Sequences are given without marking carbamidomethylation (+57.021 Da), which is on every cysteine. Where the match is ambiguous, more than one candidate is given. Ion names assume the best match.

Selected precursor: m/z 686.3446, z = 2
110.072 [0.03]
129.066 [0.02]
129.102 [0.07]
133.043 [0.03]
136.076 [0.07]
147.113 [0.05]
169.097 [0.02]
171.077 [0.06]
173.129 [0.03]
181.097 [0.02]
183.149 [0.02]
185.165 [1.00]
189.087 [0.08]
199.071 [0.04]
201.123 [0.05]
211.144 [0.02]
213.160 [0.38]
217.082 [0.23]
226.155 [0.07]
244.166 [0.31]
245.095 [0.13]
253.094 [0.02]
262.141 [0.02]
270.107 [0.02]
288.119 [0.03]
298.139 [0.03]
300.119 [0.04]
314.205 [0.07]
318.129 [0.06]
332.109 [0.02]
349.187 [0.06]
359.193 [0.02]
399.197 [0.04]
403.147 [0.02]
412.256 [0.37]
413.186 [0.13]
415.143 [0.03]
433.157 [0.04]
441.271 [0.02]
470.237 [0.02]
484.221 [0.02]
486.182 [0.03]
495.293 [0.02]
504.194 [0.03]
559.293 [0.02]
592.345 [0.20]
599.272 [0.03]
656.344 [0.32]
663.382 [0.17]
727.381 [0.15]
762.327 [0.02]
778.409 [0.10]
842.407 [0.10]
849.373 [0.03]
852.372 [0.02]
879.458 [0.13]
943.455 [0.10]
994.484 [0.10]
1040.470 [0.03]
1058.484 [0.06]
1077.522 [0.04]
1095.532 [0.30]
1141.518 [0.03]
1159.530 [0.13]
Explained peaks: 129.102: y1-H2O | 147.113: y1 | 169.097: internal-AP | 173.129: internal-VT-CO | 185.165: a2 | 189.087: internal-TD-CO | 199.071: internal-TD-H2O | 201.123: internal-VT | 213.160: b2 | 217.082: internal-TD | 226.155: y2-H2O | 244.166: y2 | 245.095: internal-PM(+15.99) | 270.107: internal-TDA-H2O | 288.119: internal-TDA | 300.119: internal-TDT-H2O | 314.205: b3 | 318.129: internal-TDT | 332.109: internal-DTD | 403.147: internal-DTDA | 412.256: y4 | 413.186: internal-APM(+15.99)P | 433.157: internal-TDTD | 495.293: y5-CH4SO | 559.293: y5 | 592.345: y6-CH4SO | 656.344: y6 | 663.382: y7-CH4SO | 727.381: y7 | 778.409: y8-CH4SO | 842.407: y8 | 879.458: y9-CH4SO | 943.455: y9 | 994.484: y10-CH4SO | 1040.470: y10-H2O | 1058.484: y10 | 1095.532: y11-CH4SO | 1141.518: y11-H2O | 1159.530: y11
Rank 1: LVTDTDAPM(+15.99)PAPK (confidence 0.99)
Modifications: oxidation on M9
Monoisotopic mass: 1370.6752 Da
Precursor error: -0.4 ppm
Share of listed intensity explained: 88%
Bonds covered: 10 of 12
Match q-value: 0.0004
From protein: SUMO-activating enzyme subunit (LOC118272617, A0A2H1V9X0)
Residues: 536-548

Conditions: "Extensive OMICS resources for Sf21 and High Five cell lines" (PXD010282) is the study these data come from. Species in the dataset: Spodoptera frugiperda and Trichoplusia ni. Protease for the digest: trypsin. The peak lists were processed by MaxQuant, which moves fragments of known charge to their 1+ m/z.